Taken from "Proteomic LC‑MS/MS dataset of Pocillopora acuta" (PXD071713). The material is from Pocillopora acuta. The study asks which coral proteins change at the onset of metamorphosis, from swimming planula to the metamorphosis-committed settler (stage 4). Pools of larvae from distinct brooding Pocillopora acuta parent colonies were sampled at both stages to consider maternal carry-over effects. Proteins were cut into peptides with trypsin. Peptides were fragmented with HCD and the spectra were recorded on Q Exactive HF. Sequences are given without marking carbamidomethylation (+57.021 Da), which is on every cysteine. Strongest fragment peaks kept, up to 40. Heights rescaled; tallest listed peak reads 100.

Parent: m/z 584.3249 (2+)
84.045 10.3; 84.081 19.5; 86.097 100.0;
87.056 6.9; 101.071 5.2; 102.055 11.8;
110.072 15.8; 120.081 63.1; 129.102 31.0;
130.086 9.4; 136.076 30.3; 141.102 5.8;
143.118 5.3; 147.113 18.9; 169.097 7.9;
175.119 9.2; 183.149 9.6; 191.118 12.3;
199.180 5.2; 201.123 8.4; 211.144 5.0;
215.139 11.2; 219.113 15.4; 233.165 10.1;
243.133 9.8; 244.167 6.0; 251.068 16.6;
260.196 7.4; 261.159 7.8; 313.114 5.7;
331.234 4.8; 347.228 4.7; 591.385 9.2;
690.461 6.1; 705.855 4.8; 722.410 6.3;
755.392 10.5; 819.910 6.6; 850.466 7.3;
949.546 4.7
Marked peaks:
147.113	y1 +K
260.196	y2 +I
347.228	y3 +S
722.410	y6 +DFI
850.466	y7 +Q
219.113	b2 +FA
129.102	y1-H2O
130.086	y1-NH3
191.118	a2
201.123	internal-IS
233.165	internal-FI-CO
261.159	internal-FI
84.045	immonium Q-NH3
84.081	immonium K-NH3
86.097	immonium L/I
101.071	immonium Q
120.081	immonium F
First choice: FAVQDFISIK (confidence 0.99)
Mods: none
Formula: C56H86N12O15
Matched intensity: 62%
Backbone bonds with an ion: 6 of 9
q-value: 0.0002
Order taken from the database: F1-A2, D5-I7